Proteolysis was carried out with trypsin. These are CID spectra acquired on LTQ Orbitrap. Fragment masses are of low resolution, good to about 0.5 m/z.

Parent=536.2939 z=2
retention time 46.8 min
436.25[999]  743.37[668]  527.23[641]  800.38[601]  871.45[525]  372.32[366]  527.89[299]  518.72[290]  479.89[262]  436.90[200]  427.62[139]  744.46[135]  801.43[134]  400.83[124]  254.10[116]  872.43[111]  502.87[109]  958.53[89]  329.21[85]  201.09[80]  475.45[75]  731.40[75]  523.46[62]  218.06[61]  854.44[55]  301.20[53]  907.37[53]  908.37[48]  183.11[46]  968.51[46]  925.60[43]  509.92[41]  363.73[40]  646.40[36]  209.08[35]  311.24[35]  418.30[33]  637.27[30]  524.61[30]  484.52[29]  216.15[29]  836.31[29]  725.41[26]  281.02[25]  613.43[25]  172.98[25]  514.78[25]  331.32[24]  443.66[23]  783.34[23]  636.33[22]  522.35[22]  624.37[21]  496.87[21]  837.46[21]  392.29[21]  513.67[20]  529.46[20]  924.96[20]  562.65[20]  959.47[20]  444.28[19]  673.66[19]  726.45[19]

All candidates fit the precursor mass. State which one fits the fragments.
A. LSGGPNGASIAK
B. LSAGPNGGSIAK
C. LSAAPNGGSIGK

B = LSAGPNGGSIAK.

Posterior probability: 0.99
Marked peaks: 183.11 -> b2-H2O | 218.06 -> y2 | 254.10 -> b3-H2O | 301.20 -> a4 | 311.24 -> b4-H2O | 329.21 -> b4 | 331.32 -> y3 | 372.32 -> y8++ | 400.83 -> y9++ | 418.30 -> y4 | 436.25 -> y10++ | 479.89 -> y11++ | 522.35 -> b6-H2O | 527.23 -> precursor-H2O++ | 636.33 -> b8-H2O | 637.27 -> b8-NH3 | 646.40 -> y7 | 725.41 -> y8-H2O | 743.37 -> y8 | 744.46 -> y8 iso1 | 783.34 -> y9-NH3 | 800.38 -> y9 | 801.43 -> y9 iso1 | 871.45 -> y10 | 872.43 -> y10 iso1 | 907.37 -> b11-H2O | 925.60 -> b11 | 958.53 -> y11 | 959.47 -> y11 iso1